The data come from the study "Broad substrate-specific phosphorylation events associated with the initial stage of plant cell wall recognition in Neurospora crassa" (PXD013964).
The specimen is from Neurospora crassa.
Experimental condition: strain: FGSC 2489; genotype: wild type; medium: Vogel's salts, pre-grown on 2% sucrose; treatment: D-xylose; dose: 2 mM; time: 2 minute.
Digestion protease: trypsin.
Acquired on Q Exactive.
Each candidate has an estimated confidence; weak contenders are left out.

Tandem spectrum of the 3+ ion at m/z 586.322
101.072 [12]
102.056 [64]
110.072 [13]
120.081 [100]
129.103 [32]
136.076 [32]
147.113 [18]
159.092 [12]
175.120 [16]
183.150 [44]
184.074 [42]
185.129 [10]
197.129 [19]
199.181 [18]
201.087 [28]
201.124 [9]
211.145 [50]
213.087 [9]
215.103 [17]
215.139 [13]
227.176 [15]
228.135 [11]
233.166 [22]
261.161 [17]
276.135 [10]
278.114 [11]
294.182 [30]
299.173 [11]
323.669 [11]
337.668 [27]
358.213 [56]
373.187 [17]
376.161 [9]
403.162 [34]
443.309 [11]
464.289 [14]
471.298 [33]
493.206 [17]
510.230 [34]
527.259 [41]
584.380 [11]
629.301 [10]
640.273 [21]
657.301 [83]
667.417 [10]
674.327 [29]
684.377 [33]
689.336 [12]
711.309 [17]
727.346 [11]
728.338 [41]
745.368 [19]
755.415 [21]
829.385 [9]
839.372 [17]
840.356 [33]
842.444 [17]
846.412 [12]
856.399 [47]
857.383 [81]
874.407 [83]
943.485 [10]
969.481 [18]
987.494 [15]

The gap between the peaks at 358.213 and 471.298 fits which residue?
A difference of 113.085 is observed; it matches leucine or isoleucine (L/I), residue mass 113.084.

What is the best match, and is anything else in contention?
{"PLFILTETSAGYGLFK": "secure, 99%"}

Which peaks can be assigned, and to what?
ion	m/z
Imm-E	102.056
Imm-F	120.081
y1-H2O	129.103
Imm-Y	136.076
y1	147.113
a2	183.150
b2	211.145
GYG internal	278.114
y2	294.182
b3	358.213
y4	464.289
b4	471.298
b5	584.380
b6-H2O	667.417
y6	684.377
y7	755.415
y8	842.444
y9	943.485

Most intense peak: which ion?
The ion at m/z 120.081 is Imm-F, corresponding to the immonium ion of phenylalanine.

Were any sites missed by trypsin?
None were missed.